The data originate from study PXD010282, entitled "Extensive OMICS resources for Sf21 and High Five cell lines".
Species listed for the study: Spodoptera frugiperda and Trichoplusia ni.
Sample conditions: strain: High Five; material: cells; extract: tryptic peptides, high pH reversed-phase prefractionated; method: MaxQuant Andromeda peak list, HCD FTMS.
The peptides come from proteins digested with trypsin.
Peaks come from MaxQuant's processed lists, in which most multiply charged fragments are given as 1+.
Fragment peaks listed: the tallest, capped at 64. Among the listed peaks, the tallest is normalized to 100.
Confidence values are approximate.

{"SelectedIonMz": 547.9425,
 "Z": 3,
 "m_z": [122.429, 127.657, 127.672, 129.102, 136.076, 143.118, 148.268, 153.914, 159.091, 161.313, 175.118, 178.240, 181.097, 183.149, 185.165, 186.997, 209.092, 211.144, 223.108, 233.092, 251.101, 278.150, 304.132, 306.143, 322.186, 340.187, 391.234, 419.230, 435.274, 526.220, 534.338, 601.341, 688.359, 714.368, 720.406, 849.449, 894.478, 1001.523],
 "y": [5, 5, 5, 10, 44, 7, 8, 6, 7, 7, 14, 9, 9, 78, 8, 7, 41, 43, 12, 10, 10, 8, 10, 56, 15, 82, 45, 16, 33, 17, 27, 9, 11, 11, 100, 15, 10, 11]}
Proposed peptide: YSAVSPSTEGEVIFR
Confidence: very high, 99%
Explained intensity: 35%
Bonds covered: 7 of 14
Source protein: Laminin subunit beta-2 (LOC113508286, A0A7E5X3R8)
Peak labels: imm Y 136.076 | y1 175.118 | a2 223.108 | b2-18 233.092 | b2 251.101 | b3-18 304.132 | y2 322.186 | y3 435.274 | y4 534.338 | y6 720.406 | y7 849.449